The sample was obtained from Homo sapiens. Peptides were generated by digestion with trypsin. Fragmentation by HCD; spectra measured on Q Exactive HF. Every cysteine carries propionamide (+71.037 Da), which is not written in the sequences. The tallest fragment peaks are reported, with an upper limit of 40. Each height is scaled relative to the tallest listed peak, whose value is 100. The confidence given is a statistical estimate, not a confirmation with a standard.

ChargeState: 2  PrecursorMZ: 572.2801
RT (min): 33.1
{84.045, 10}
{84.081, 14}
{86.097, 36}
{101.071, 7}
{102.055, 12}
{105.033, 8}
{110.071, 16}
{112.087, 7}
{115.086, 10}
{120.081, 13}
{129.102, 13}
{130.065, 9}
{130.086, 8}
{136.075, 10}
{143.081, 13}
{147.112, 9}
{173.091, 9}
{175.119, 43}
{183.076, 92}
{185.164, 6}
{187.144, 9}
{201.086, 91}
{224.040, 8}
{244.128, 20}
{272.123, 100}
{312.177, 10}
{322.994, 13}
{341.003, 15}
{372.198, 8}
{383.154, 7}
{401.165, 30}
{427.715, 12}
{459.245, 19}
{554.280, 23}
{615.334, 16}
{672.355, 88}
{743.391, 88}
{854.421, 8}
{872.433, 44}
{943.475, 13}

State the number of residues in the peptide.
It contains 11 residues.

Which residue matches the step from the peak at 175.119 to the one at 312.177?
A residue mass of 137.059, that of histidine (H), matches the observed gap of 137.058.

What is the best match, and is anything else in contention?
{"[Acetyl]-SAAEAGGVFHR": 0.99}

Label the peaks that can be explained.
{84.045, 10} immonium E-H2O
{84.081, 14} unknown
{86.097, 36} unknown
{101.071, 7} unknown
{102.055, 12} a1
{105.033, 8} unknown
{110.071, 16} immonium H
{112.087, 7} immonium R-NH3
{115.086, 10} internal-AA-CO
{120.081, 13} immonium F
{129.102, 13} unknown
{130.065, 9} unknown
{130.086, 8} unknown
{136.075, 10} unknown
{143.081, 13} internal-AA
{147.112, 9} unknown
{173.091, 9} a2
{175.119, 43} y1
{183.076, 92} b2-H2O
{185.164, 6} unknown
{187.144, 9} unknown
{201.086, 91} b2
{224.040, 8} unknown
{244.128, 20} a3
{272.123, 100} b3
{312.177, 10} y2
{322.994, 13} unknown
{341.003, 15} unknown
{372.198, 8} y7++
{383.154, 7} b4-H2O
{401.165, 30} b4
{427.715, 12} y8-H2O++
{459.245, 19} y3
{554.280, 23} unknown
{615.334, 16} y5
{672.355, 88} y6
{743.391, 88} y7
{854.421, 8} y8-H2O
{872.433, 44} y8
{943.475, 13} y9

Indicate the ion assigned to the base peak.
m/z 272.123 represents b3, namely the first 3 residues (SAA), charge 1+.

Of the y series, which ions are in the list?
y1, y2, y3, y5, y6, y7, y8 and y9.

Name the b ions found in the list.
b2, b3 and b4.